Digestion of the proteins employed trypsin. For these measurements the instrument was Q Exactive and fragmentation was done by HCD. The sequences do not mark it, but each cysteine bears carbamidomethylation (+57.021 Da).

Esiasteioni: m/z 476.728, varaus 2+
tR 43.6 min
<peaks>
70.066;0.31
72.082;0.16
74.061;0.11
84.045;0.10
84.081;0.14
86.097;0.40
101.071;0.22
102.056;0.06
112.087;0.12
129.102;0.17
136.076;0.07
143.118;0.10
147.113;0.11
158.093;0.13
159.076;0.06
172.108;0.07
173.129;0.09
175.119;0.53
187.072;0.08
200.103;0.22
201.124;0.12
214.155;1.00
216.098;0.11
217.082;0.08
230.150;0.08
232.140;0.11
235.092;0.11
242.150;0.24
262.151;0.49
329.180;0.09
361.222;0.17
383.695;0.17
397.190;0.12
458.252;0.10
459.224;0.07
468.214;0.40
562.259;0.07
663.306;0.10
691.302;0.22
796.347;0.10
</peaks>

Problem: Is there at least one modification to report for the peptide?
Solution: No modification to report.

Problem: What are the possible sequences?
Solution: RFEEESR (confidence 98%)

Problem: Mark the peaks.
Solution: y1 (175.119) | y2 (262.151) | y6 (796.347) | b4 (562.259) | b5 (691.302) | y1-NH3 (158.093) | a5 (663.306) | precursor-NH3++ (468.214) | imm. E-H2O (84.045) | imm. E (102.056) | imm. R-NH3 (112.087)

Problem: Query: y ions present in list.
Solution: y1, y2 and y6.

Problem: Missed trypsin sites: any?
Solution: Missed cleavage count: 1; located after R1.

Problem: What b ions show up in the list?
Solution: b4 and b5.